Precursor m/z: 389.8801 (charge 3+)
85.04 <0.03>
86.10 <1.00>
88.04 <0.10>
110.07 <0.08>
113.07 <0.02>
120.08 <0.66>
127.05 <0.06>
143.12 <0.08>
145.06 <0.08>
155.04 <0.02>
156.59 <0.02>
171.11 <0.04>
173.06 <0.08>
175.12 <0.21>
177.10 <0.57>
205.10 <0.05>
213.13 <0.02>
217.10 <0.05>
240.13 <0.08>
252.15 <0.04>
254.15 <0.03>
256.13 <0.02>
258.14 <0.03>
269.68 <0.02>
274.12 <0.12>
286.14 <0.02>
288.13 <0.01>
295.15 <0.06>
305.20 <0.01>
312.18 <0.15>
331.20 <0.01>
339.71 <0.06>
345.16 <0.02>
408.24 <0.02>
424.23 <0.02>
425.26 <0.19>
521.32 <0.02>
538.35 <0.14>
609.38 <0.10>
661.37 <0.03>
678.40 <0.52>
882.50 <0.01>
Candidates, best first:
#1 DGLGLCALIHR	99%
Modified residues: none
Formula: C50H86N16O14S
Theoretical neutral mass: 1166.6230 Da
Bond coverage: 7 of 10
Precursor neutral mass: 1166.618 Da
Order taken from the database: D1-G2, G4-C6
Identified fragments:
85.04 <0.03> <unassigned>
86.10 <1.00> <Imm-L/I>
88.04 <0.10> <a1>
110.07 <0.08> <Imm-H>
113.07 <0.02> <unassigned>
120.08 <0.66> <unassigned>
127.05 <0.06> <unassigned>
143.12 <0.08> <int. GL-CO>
145.06 <0.08> <a2>
155.04 <0.02> <b2-H2O>
156.59 <0.02> <y2++>
171.11 <0.04> <int. GL>
173.06 <0.08> <b2>
175.12 <0.21> <y1>
177.10 <0.57> <unassigned>
205.10 <0.05> <unassigned>
213.13 <0.02> <y3++>
217.10 <0.05> <unassigned>
240.13 <0.08> <unassigned>
252.15 <0.04> <unassigned>
254.15 <0.03> <unassigned>
256.13 <0.02> <unassigned>
258.14 <0.03> <a3>
269.68 <0.02> <y4++>
274.12 <0.12> <unassigned>
286.14 <0.02> <b3>
288.13 <0.01> <unassigned>
295.15 <0.06> <y2-NH3>
305.20 <0.01> <y5++>
312.18 <0.15> <y2>
331.20 <0.01> <unassigned>
339.71 <0.06> <unassigned>
345.16 <0.02> <int. GLCA>
408.24 <0.02> <y3-NH3>
424.23 <0.02> <unassigned>
425.26 <0.19> <y3>
521.32 <0.02> <y4-NH3>
538.35 <0.14> <y4>
609.38 <0.10> <y5>
661.37 <0.03> <unassigned>
678.40 <0.52> <unassigned>
882.50 <0.01> <y8>

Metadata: Species sampled: Xenopus laevis. Digestion: trypsin. The experiment used Q Exactive Plus as its mass spectrometer.